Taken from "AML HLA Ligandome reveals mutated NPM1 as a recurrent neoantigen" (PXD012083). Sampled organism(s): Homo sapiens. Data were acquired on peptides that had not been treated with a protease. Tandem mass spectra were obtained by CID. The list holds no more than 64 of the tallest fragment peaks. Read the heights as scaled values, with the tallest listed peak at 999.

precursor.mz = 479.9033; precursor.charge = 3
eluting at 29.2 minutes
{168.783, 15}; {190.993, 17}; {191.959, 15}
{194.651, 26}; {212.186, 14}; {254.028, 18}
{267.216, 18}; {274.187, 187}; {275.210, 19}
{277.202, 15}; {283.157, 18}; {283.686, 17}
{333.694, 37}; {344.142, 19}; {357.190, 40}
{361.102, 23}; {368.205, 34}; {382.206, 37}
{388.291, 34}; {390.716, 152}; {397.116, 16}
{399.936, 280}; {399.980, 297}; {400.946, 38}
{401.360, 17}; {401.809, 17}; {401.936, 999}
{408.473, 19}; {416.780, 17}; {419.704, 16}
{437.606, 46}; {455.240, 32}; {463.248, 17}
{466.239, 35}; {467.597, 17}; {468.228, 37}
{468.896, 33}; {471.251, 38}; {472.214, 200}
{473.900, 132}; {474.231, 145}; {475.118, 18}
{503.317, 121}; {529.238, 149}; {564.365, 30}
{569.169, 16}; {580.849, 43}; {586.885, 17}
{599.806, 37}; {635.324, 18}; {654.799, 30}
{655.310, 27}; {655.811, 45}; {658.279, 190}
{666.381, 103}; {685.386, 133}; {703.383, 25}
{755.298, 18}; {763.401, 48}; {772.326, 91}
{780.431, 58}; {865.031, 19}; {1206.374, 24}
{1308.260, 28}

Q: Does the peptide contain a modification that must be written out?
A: No, none.

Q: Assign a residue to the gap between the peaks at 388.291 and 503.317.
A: With a residue mass of 115.027, aspartate (D) matches the gap of 115.026.

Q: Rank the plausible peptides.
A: RAEDGENYDIKK
ID confidence: 99%
Runners-up: none in contention

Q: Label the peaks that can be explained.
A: 275.210 [y2], 388.291 [y3], 194.651 [y3++], 503.317 [y4], 666.381 [y5], 333.694 [y5++], 780.431 [y6], 390.716 [y6++], 455.240 [y7++], 357.190 [b3], 472.214 [b4], 529.238 [b5], 658.279 [b6], 772.326 [b7], 763.401 [y6-NH3], 382.206 [y6-NH3++], 755.298 [b7-NH3], 473.900 [prec-H2O+++], 474.231 [prec-NH3+++]

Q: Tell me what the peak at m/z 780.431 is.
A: The ion at m/z 780.431 is y6, corresponding to the last 6 residues (NYDIKK), charge 1+.

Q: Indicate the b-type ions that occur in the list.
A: b3, b4, b5, b6 and b7.

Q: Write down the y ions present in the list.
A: y2, y3, y4, y5, y6 and y7.